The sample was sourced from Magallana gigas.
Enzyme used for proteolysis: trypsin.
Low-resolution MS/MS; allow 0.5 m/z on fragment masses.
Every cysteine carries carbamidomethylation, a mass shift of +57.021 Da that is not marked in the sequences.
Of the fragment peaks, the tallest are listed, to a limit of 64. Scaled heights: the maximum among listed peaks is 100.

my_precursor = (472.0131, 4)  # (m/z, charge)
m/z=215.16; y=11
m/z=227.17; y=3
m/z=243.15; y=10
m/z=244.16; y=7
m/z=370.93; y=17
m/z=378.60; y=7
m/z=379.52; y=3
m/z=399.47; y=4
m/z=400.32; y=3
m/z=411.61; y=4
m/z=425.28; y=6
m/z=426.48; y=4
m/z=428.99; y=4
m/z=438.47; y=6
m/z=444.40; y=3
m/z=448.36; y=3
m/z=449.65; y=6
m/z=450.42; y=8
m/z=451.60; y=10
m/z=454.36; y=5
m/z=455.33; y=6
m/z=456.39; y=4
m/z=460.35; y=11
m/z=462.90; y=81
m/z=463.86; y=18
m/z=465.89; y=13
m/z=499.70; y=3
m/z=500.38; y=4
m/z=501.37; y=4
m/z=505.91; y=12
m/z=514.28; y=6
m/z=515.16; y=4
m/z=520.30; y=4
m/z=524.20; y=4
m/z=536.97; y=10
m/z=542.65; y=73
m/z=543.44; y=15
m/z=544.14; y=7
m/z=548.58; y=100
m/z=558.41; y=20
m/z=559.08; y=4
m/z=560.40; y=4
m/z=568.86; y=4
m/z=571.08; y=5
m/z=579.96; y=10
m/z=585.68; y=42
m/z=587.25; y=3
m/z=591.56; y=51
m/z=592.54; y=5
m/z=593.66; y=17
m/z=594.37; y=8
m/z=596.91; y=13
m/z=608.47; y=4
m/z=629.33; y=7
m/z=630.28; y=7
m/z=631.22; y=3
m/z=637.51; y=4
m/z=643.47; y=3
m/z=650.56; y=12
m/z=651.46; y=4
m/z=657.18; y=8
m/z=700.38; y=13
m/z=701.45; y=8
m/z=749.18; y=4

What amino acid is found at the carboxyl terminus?
Residue: lysine (K).

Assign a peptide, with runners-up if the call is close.
IEQLQHQLANHLALEK
Match confidence: secure, 98%

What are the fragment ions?
a2 = 215.16, b2 = 243.15, y4 = 460.35, y13^3+ = 505.91, y14^3+ = 548.58, y15^3+ = 591.56, b11^2+ = 657.18

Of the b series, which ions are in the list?
b2 and b11.

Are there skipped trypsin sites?
No missed sites.

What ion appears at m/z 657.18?
m/z 657.18, ion b11^2+, the first 11 residues (IEQLQHQLANH), charge 2+.